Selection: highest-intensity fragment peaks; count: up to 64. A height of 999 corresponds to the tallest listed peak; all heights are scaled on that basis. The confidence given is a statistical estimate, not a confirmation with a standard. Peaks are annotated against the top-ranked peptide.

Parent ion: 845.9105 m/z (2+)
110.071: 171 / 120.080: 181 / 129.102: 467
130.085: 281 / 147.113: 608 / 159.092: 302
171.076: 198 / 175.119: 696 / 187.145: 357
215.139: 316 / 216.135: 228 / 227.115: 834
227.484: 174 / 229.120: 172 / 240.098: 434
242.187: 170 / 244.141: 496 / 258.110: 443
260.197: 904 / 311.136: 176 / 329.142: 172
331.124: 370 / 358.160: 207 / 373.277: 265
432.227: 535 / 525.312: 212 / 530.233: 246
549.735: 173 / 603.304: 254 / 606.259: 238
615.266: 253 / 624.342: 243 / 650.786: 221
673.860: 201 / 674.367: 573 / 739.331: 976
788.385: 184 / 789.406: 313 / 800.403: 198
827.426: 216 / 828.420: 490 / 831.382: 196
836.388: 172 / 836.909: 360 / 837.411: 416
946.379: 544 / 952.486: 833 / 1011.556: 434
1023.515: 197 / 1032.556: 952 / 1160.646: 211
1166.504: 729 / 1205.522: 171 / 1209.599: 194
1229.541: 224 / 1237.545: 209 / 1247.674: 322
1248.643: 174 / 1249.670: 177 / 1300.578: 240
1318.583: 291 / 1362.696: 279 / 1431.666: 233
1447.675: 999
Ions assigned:
mz,ion
120.080,immonium F
159.092,immonium W
175.119,y1
227.115,b2-NH3
244.141,b2
331.124,SAGD internal
525.312,b5
739.331,y5
836.909,parent-H2O(2+)
837.411,parent-H2O(2+)+i
952.486,b10
1023.515,b11
1166.504,y10
1209.599,b12
1237.545,y11
1447.675,y13
Sequences that fit:
1. SRPLAPSAGDAWFC(cam)R, 99%
Modified residues: carbamidomethylation on C14
Calculated monoisotopic mass: 1689.8046 Da
Error: +1.1 ppm
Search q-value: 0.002
Source protein: Polyunsaturated fatty acid lipoxygenase ALOX15 (ALOX15B, F1MXW0)
Organism: Bos taurus
Neutral mass: 1689.806 Da
Order not shown by the fragments: S1-R2, P3-L4, P6-D10, F13-C14

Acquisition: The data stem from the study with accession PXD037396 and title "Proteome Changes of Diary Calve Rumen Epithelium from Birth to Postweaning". The biological source of the sample is Bos taurus. Proteins were digested with trypsin. Instrument: Q Exactive HF (fragmentation by HCD).